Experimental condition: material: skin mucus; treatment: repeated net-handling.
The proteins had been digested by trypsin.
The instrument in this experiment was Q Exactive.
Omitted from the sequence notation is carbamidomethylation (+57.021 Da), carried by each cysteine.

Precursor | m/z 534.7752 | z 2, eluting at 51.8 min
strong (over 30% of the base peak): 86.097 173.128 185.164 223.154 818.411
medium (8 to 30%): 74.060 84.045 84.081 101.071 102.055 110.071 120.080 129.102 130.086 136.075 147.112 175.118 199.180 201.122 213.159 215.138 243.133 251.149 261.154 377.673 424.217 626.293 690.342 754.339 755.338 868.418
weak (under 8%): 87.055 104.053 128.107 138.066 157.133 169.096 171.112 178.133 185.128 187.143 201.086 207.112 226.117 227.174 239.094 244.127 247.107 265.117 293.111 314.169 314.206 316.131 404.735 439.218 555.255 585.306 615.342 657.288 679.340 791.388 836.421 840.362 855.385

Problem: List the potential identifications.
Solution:
#1 TVIEAMYNK (0.99)

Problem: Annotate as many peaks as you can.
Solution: a1 = 74.060, E-H2O immonium = 84.045, K-NH3 immonium = 84.081, L/I immonium = 86.097, N immonium = 87.055, E immonium = 102.055, M immonium = 104.053, y1-H2O = 129.102, y1-NH3 = 130.086, Y immonium = 136.075, y1 = 147.112, a2 = 173.128, int VI-CO = 185.164, int EA = 201.086, b2 = 201.122, int VI = 213.159, int IE-CO = 215.138, int IE = 243.133, y2-NH3 = 244.127, y2 = 261.154, int IEA = 314.169, b3 = 314.206, y3 = 424.217, y4 = 555.255, y5 = 626.293, y6 = 755.338, y7 = 868.418

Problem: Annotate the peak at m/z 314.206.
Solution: m/z 314.206 = b3; the first 3 residues (TVI), charge 1+.

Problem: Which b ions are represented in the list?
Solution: b2 and b3.